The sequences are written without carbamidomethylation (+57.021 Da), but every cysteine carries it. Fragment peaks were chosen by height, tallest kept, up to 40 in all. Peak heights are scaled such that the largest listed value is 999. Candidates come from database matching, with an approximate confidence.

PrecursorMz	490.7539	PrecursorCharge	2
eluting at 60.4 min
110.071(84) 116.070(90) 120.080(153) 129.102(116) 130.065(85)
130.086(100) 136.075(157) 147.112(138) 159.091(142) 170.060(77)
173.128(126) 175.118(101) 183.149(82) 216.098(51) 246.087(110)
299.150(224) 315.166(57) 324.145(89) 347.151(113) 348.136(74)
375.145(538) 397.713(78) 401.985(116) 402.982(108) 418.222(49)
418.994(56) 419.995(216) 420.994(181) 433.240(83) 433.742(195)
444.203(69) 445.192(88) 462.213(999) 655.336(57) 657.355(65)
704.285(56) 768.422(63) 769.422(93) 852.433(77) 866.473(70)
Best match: WHSYFIK
Match confidence: 90%
Formula: C50H65N11O10 | Calculated mass: 979.4916 Da | Intensity explained: 21% | Taxon: Arabidopsis thaliana | Order taken from the database: S3-I6
Peaks accounted for: imm. H at 110.071, imm. F at 120.080, y1-H2O at 129.102, y1-NH3 at 130.086, imm. Y at 136.075, y1 at 147.112, imm. W at 159.091, b2 at 324.145, y6++ at 397.713, y5 at 657.355

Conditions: Material from Arabidopsis thaliana was analysed. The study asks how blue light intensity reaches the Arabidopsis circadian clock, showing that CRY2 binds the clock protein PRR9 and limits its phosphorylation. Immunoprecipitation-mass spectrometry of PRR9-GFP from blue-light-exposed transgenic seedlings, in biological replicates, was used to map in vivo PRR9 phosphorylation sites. Conditions of this sample: genotype: PRR9:PRR9-GFP transgenic; material: seedlings; treatment: blue light 40 µmol m-2 s-1; time: 5 h blue light from ZT0 (ZT5); medium: MS medium with 3% sucrose; extract: GFP-Trap immunoprecipitation of PRR9-GFP, on-bead trypsin digest. Proteins were proteolysed with trypsin. Measured on Orbitrap Fusion Lumos (HCD).